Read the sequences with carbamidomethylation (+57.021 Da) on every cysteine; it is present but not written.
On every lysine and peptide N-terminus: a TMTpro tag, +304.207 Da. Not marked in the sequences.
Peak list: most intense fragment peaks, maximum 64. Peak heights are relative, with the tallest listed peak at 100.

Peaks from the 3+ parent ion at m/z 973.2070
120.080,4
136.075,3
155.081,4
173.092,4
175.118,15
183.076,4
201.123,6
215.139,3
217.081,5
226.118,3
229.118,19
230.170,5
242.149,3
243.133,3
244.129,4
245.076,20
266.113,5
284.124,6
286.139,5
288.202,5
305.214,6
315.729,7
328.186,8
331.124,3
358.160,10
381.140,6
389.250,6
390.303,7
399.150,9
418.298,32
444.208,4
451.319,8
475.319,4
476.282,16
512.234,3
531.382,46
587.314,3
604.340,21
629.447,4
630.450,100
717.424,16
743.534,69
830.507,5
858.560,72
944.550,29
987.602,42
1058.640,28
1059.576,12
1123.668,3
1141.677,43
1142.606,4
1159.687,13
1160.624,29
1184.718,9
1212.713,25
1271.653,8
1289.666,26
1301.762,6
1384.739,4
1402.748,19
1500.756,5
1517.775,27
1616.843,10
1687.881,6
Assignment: ILVLDEATAAVDLETDNLIQSTIR (99%)
Mods: only the fixed ones; Precursor error: +0.4 ppm; Measured neutral mass: 2916.599 Da
Peak annotations:
mz,ion
155.081,int AT-H2O
173.092,int AT
175.118,y1+
201.123,int LD-CO
215.139,int TI
217.081,int TD
226.118,int ATA-H2O
229.118,int LD
242.149,int IQ
243.133,int LE
244.129,int ATA
245.076,int DE
286.139,int AVD
288.202,y2+
305.214,whole tag
328.186,int VLD
331.124,int TDN
358.160,int LDE
389.250,y3+
390.303,a1+
418.298,b1+
444.208,int TDNL
476.282,y4+
531.382,b2+
587.314,y5-NH3+
604.340,y5+
630.450,b3+
717.424,y6+
743.534,b4+
830.507,y7+
858.560,b5+
944.550,y8+
987.602,b6+
1058.640,b7+
1059.576,y9+
1141.677,b8-H2O+
1142.606,y10-H2O+
1159.687,b8+
1160.624,y10+
1212.713,b9-H2O+
1271.653,y11-H2O+
1289.666,y11+
1301.762,b10+
1384.739,y12-H2O+
1402.748,y12+
1500.756,y13-NH3+
1517.775,y13+
1616.843,y14+
1687.881,y15+

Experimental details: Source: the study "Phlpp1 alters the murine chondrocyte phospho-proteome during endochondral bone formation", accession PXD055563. The sample analysed here came from Mus musculus. Sample details: material: chondrocytes; extract: total protein (unenriched); fraction: 02. enzyme=trypsin. Run on Orbitrap Fusion Lumos.